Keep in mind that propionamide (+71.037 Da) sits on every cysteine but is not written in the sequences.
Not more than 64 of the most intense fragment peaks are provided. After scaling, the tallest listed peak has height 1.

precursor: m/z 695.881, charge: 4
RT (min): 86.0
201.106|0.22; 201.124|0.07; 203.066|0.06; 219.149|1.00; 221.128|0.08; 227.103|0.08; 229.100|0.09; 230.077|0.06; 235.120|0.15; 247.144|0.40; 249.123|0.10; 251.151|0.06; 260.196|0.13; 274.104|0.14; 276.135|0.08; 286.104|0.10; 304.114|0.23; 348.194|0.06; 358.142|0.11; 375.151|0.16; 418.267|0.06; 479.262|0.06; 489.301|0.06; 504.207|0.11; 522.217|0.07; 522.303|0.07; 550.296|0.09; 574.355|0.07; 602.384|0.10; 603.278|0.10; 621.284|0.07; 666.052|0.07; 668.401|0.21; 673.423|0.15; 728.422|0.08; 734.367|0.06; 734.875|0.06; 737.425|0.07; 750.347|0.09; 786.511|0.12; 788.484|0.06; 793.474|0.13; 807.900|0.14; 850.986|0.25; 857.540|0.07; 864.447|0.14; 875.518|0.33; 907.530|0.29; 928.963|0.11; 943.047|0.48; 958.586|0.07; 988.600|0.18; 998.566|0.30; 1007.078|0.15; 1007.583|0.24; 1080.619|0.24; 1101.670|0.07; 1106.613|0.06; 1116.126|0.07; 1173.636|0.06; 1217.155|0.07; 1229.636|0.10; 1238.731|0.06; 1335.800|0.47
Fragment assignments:
| m/z | ion |
|---|---|
| 260.20 | y(2) +LK |
| 574.36 | y(5) +NTV |
| 788.48 | y(7) +TI |
| 875.52 | y(8) +S |
| 988.60 | y(9) +I |
| 1238.73 | y(11) +HL |
| 1335.80 | y(12) +P |
| 668.40 | y(12)++ |
| 793.47 | y(14)++ +LH |
| 850.99 | y(15)++ +D |
| 907.53 | y(16)++ +L |
| 943.05 | y(17)++ +A |
| 1007.08 | y(18)++ +Q |
| 1080.62 | y(19)++ +F |
| 1116.13 | y(20)++ +A |
| 1173.64 | y(21)++ +D |
| 1217.16 | y(22)++ +S |
| 247.14 | b(2) +VF |
| 348.19 | b(3) +T |
| 621.28 | b(6) +SDA |
| 728.42 | y(13)-NH3++ |
| 998.57 | y(18)-NH3++ |
| 603.28 | b(6)-H2O |
| 750.35 | b(7)-H2O |
| 219.15 | a(2) |
| 201.12 | internal IS |
| 203.07 | internal SD |
| 221.13 | internal FT-CO |
| 235.12 | internal HP |
| 249.12 | internal FT |
| 251.15 | internal LH |
| 274.10 | internal SDA |
| 276.14 | internal FQ |
| 286.10 | internal TSD-H2O |
| 304.11 | internal TSD |
| 375.15 | internal TSDA |
| 479.26 | internal LDLH |
| 1007.58 | y(18)++ M+1 |
Proposed peptide: VFTSDAFQALDLHPHLISTINTVLK (99%)
Calculated monoisotopic mass: 2779.4909 Da | Explained intensity: 74% | Bond coverage: 17 of 24 | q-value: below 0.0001 | Source protein: ATP-dependent RNA helicase (DDX31, A0AAA9RRF7) | Residues: 128-152 | Protein's organism: Bos taurus | Observed mass: 2779.495 Da
Likely co-fragmented peptide: NDANPETHAFVTSPEIVTALAIAGTLK [z=4] - b(2) 230.08, y(4) 418.27, y(5) 489.30, y(6) 602.38, y(7) 673.42, y(8) 786.51, y(9) 857.54, y(10) 958.59

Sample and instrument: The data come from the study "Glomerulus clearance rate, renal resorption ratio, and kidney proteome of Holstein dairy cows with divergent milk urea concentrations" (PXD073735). The biological material was derived from Bos taurus. Recorded for this sample: strain: German Holstein; material: kidney cortex and medulla; medium: total mixed ration, 15% crude protein. Proteolytic enzyme: trypsin. Tandem mass spectra were obtained on Q Exactive HF.